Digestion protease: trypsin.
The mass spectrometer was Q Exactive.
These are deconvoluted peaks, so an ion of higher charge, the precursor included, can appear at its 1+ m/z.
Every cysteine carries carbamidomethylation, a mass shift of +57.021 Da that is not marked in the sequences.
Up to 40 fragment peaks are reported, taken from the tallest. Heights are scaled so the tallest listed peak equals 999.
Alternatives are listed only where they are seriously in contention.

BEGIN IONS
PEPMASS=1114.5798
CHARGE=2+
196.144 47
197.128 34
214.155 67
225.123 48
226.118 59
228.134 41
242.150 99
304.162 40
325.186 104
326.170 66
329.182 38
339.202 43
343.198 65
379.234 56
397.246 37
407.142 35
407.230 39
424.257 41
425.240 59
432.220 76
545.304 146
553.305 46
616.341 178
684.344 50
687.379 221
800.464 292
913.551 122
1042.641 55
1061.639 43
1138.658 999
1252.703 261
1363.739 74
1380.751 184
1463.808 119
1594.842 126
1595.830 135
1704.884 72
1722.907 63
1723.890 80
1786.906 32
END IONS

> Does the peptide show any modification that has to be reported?
Yes. To be listed: oxidation on M7.

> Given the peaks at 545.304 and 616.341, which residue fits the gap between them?
The gap is 71.037, which matches alanine (A), residue mass 71.037.

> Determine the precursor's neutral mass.
The calculation (m/z − 1.00728) × 2 returns 2227.145 Da.

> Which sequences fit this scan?
QLTVQMM(+15.99)QNPQILAALQER
Conf.: probable, 95%

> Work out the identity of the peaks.
304.16 [y2]; 432.22 [y3]; 545.30 [y4]; 616.34 [y5]; 687.38 [y6]; 800.46 [y7]; 913.55 [y8]; 1138.66 [y10]; 1252.70 [y11]; 1380.75 [y12]; 1786.91 [y15]; 242.15 [b2]; 343.20 [b3]; 1363.74 [y12-NH3]; 1594.84 [y14-CH4SO]; 225.12 [b2-NH3]; 325.19 [b3-H2O]; 326.17 [b3-NH3]; 424.26 [b4-H2O]; 425.24 [b4-NH3]; 684.34 [b6-NH3]; 214.16 [a2]; 226.12 [int(PQ)]; 228.13 [int(VQ)]; 329.18 [int(TVQ)]; 339.20 [int(PQI)]; 407.14 [int(QMM(+15.99))]